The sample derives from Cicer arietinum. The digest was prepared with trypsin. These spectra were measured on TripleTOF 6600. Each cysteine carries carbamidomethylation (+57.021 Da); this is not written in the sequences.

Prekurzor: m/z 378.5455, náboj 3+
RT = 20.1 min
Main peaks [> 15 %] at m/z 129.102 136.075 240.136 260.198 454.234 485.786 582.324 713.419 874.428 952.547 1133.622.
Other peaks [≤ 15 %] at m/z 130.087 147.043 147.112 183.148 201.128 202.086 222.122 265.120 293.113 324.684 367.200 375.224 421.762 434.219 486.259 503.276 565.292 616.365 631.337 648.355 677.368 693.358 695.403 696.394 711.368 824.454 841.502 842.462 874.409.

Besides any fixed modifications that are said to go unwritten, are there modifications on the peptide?
Negative.

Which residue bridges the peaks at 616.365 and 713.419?
They sit 97.054 apart, and that matches proline (P) (residue mass 97.053).

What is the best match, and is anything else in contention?
YEKPLQDLK
Confidence: high
Close rivals: none found

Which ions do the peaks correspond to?
y1 at 147.112, y2 at 260.198, y3 at 375.224, y4 at 503.276, y5 at 616.365, y6 at 713.419, y7 at 841.502, y8(2+) at 485.786, b2 at 293.113, b5 at 631.337, b7 at 874.428, y1-H2O at 129.102, y1-NH3 at 130.087, y4-NH3 at 486.259, y6-H2O at 695.403, y6-NH3 at 696.394, y8-H2O at 952.547, a2 at 265.120, precursor at 1133.622, imm. Y at 136.075

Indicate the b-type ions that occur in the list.
b2, b5 and b7.

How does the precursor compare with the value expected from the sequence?
Theoretical m/z 378.5449; mass error +1.6 ppm.

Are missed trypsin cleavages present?
No missed sites.

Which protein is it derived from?
Presequence protease 1, chloroplastic/mitochondrial-like (LOC101514969, A0A1S2YWZ3), residues 526 to 534.